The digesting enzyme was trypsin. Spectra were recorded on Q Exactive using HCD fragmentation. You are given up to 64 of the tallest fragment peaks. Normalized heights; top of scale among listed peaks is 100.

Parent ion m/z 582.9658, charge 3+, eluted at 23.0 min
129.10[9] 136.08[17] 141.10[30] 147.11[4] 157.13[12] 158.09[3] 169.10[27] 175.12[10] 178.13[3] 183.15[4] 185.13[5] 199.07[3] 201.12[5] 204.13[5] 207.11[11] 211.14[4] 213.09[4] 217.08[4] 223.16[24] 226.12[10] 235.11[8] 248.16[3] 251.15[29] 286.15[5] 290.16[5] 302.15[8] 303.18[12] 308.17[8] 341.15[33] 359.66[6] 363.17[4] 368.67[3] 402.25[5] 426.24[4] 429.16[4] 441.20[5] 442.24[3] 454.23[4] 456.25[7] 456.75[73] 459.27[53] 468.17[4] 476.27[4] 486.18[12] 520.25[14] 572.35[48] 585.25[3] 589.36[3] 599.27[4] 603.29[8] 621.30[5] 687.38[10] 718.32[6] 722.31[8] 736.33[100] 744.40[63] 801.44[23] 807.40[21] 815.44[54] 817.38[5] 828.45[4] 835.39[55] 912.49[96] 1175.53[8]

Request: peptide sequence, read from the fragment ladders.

The precursor sits at m/z 582.9658 with charge 3+, so the neutral mass is 1745.876 Da.

y series (read from the C-terminus; start 19.018, water plus a proton):
y1 175.12: +156.10 = R
y? 303.18: +128.06 = a gap that may be Q, or A + G (this step gives no order)
y? 402.25: +99.07 = V
y? 459.27: +57.02 = G
y? 572.35: +113.08 = L/I
y? 687.38: +115.03 = D
y? 744.40: +57.02 = G
y? 815.44: +71.04 = A
y? 912.49: +97.05 = P
The whole peptide (MH+) lies 834.39 above the last y ion, matching an unresolved gap

Stepping through the b ions from the N-terminus, beginning from a proton (1.007):
b2 251.15: +250.14 = a gap that may be H + L/I (this step gives no order)
b3 308.17: +57.02 = G
b5 520.25: +212.08 = a gap that may be D + P (this step gives no order)
b6 621.30: +101.05 = T
b7 736.33: +115.03 = D
b8 835.39: +99.06 = V
b? 1175.53: +340.14 = an unresolved gap

Putting the steps together: (250.14 Da)G(212.08 Da)TDVPAGDLGV(128.06 Da)R. This is not a full sequence. L stands for leucine or isoleucine, which have the same mass.

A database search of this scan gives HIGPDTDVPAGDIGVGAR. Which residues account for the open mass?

250.14 Da is HI, whose residues add up to 250.143.
212.08 Da is PD, whose residues add up to 212.080.
128.06 Da is GA, whose residues add up to 128.059.
Its calculated mass is 1745.870 Da, and the precursor gives 1745.876.

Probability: 99%
Matched peaks:
mz,ion
141.10,internal PA-CO
158.09,y1-NH3
169.10,internal PA
175.12,y1
199.07,internal DT-H2O
213.09,internal PD
217.08,internal DT
223.16,a2
226.12,internal PAG
251.15,b2
286.15,y3-NH3
290.16,b3-H2O
302.15,b6-H2O^2+
303.18,y3
308.17,b3
341.15,internal PAGD
359.66,b7-H2O^2+
368.67,b7^2+
402.25,y4
429.16,internal PDTD
442.24,y5-NH3
454.23,internal PAGDI
456.75,y10^2+
459.27,y5
520.25,b5
572.35,y6
603.29,b6-H2O
621.30,b6
687.38,y7
718.32,b7-H2O
736.33,b7
744.40,y8
807.40,a8
815.44,y9
817.38,b8-H2O
835.39,b8
912.49,y10
1175.53,b12